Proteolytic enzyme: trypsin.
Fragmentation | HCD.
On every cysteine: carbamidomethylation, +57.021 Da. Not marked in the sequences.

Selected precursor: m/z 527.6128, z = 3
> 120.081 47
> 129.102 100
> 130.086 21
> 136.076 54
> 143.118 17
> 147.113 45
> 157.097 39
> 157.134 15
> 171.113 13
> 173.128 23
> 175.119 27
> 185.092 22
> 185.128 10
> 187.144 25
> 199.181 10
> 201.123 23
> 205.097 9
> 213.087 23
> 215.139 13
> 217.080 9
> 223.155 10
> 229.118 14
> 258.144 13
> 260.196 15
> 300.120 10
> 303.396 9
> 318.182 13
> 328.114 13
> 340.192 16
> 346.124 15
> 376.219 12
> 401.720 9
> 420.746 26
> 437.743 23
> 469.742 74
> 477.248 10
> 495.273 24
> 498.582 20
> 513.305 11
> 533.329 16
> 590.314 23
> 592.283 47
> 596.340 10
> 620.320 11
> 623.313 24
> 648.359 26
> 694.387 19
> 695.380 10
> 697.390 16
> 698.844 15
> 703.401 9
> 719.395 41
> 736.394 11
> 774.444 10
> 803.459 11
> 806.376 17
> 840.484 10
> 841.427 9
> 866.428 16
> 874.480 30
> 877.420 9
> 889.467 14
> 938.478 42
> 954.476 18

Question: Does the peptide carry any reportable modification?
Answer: Yes - oxidation on M8.

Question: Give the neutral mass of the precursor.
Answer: 1579.817 Da, calculated as (m/z − 1.00728) × 3.

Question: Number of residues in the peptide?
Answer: The peptide is 15 residues long.

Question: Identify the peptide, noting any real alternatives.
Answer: KIGDVTTM[+15.9949]ADSSVLK
Match probability: 99%

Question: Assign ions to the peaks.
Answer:
* 129.102 = y1-H2O
* 130.086 = y1-NH3
* 147.113 = y1
* 215.139 = y4-NH3++
* 260.196 = y2
* 513.305 = b5
* 533.329 = y5
* 596.340 = b6-H2O
* 648.359 = y6
* 697.390 = b7-H2O
* 719.395 = y7
* 866.428 = y8
Probably mixed in: RGYTNVDALDVTQK [z=3] - y3 376.219, y5 590.314, b5 592.283, y6 703.401, b7 806.376, b8 877.420, y8 889.467